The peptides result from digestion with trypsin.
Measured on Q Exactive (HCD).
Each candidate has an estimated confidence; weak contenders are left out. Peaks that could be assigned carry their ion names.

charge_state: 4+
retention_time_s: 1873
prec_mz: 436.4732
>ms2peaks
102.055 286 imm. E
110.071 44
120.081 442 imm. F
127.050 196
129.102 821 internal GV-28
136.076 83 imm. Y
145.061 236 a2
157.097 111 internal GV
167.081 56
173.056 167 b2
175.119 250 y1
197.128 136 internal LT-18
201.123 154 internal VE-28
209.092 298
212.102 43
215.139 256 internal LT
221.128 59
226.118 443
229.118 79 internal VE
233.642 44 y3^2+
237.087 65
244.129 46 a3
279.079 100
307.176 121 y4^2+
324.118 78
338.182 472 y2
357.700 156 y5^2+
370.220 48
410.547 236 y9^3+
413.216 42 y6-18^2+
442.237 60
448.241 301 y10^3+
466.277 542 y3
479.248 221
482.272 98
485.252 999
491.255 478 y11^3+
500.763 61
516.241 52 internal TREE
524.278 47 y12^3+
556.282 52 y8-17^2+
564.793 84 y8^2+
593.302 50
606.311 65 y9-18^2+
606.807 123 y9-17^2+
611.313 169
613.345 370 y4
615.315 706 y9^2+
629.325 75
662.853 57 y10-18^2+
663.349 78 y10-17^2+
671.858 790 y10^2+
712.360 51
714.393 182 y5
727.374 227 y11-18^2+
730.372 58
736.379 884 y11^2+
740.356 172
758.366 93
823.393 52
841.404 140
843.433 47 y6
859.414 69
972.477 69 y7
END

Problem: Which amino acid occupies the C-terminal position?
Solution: Arginine, symbol R.

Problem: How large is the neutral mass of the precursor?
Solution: That works out to 1741.864 Da: (m/z − 1.00728) × 4.

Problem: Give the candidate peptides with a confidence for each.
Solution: DGVELTREETFKYR
Match probability: 99%